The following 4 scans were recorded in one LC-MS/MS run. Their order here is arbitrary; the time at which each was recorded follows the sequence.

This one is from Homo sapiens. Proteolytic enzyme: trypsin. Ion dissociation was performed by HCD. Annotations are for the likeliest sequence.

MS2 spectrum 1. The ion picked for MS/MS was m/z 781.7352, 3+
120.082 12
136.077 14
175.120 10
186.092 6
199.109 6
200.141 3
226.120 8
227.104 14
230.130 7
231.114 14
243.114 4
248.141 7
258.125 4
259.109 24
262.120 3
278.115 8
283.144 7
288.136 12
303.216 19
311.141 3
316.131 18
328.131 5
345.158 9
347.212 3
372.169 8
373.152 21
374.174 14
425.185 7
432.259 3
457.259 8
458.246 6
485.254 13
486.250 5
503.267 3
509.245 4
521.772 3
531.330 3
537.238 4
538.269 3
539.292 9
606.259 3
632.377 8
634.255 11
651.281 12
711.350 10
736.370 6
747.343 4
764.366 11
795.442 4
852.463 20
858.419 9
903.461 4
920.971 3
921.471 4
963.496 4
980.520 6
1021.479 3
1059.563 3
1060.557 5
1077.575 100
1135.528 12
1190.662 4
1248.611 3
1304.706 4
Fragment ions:
mz,ion
1077.575,y9
259.109,b2-17
373.152,b4-17
852.463,y7
303.216,y2
316.131,b3-17
227.104,internal-PE
136.077,Imm-Y
374.174,internal-PEF
485.254,b5-18
1135.528,b10-18
120.082,Imm-F
651.281,internal-PEFYN
764.366,internal-PEFYNI
175.120,y1
711.350,b7-18
539.292,y9^2
858.419,b8-18
226.120,internal-PQ
278.115,internal-YN
632.377,y5
372.169,b4-18
283.144,internal-PQG
248.141,a2
425.185,internal-FYN
199.109,internal-PE-28
980.520,y8
1060.557,y9-17
1190.662,y10
1304.706,y11
921.471,y15^2+i
537.238,internal-PEFY
258.125,b2-18
795.442,y6
963.496,y8-17
531.330,y4
432.259,y3
1021.479,b9-18
1059.563,y9-18
311.141,internal-FY
920.971,y15^2
503.267,b5
1248.611,b11-18
538.269,internal-FYNI
262.120,internal-FGG
What it could be:
#1 QFGGLPEFYNIPQGYTVEKR (almost certain)
Recorded at 58.6 min

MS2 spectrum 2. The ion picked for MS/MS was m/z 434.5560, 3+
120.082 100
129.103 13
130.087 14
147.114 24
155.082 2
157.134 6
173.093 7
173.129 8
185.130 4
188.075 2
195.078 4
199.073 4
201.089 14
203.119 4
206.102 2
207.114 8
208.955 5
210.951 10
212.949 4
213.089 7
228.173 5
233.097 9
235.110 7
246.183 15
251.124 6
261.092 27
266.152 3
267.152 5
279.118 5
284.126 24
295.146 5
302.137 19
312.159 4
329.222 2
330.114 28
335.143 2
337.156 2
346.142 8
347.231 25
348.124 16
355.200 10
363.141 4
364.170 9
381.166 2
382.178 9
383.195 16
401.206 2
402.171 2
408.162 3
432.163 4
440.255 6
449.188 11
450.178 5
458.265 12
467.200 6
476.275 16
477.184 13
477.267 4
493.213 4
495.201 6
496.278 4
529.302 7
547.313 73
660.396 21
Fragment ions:
mz,ion
120.082,Imm-F
547.313,y5
330.114,b3-18
261.092,b2
347.231,y3
284.126,internal-AET-18
147.114,y1
660.396,y6
302.137,internal-AET
348.124,b3
476.275,y4
246.183,y2
201.089,internal-AE
130.087,y1-17
129.103,y1-18
477.184,b4-18
458.265,y4-18
364.170,internal-SFF-18
233.097,a2
382.178,internal-SFF
207.114,internal-SF-28
529.302,y5-18
173.093,internal-AE-28
235.110,internal-SF
157.134,internal-LA-28
228.173,y2-18
295.146,internal-FF
267.152,internal-FF-28
185.130,internal-LA
329.222,y3-18
401.206,internal-AETV
What it could be:
#1 MESFFLAETVK (almost certain)
Recorded at 55.4 min

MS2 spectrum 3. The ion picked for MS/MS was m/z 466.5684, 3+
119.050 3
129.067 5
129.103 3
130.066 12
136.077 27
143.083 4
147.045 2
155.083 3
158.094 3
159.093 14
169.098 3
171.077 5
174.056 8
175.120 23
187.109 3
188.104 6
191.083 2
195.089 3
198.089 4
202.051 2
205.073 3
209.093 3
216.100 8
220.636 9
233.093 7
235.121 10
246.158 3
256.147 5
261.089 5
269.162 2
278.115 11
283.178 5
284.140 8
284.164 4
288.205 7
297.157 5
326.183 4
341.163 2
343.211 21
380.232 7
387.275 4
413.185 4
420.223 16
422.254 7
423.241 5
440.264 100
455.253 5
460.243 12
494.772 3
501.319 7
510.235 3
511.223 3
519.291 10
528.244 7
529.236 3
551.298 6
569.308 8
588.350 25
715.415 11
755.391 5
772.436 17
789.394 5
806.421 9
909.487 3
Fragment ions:
mz,ion
440.264,y4
175.120,y1
343.211,y3
159.093,Imm-W
220.636,y4^2
284.140,internal-PW
216.100,b2
569.308,y5
422.254,y4-18
528.244,b6-18
188.104,a2
551.298,y5-18
423.241,y4-17
755.391,y6
256.147,internal-PW-28
297.157,b3-18
326.183,y3-17
198.089,b2-18
413.185,internal-PWE
246.158,y2
510.235,internal-PWEP
158.094,y1-17
169.098,internal-PA
155.083,internal-GP
187.109,internal-VS
341.163,internal-GPW
What it could be:
#1 NTVSSGPWEPPAR (almost certain)
Recorded at 36.3 min

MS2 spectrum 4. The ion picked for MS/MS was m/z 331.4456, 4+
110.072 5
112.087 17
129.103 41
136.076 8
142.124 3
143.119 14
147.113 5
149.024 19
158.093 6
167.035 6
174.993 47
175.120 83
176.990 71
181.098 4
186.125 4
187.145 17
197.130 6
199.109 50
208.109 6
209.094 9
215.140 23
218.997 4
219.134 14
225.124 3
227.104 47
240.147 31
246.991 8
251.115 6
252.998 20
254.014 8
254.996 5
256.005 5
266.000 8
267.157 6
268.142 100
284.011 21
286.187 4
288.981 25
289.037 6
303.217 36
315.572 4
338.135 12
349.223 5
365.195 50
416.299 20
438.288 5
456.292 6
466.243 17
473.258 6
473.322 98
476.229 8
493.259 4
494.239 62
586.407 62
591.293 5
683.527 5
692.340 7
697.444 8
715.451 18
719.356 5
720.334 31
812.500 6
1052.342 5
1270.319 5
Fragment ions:
mz,ion
268.142,b2-17
473.322,y4
175.120,y1
494.239,b4-17
586.407,y5
365.195,b3-17
199.109,internal-PE-28
227.104,internal-PE
303.217,y2
720.334,b6-17
416.299,y3
715.451,y6
112.087,Imm-R-17
209.094,internal-PE-18
697.444,y6-18
456.292,y4-17
267.157,b2-18
158.093,y1-17
812.500,y7
591.293,b5-17
719.356,b6-18
349.223,y6-18^2
286.187,y2-17
493.259,b4-18
What it could be:
#1 QRPEPELGLKR (almost certain)
Recorded at 27.7 min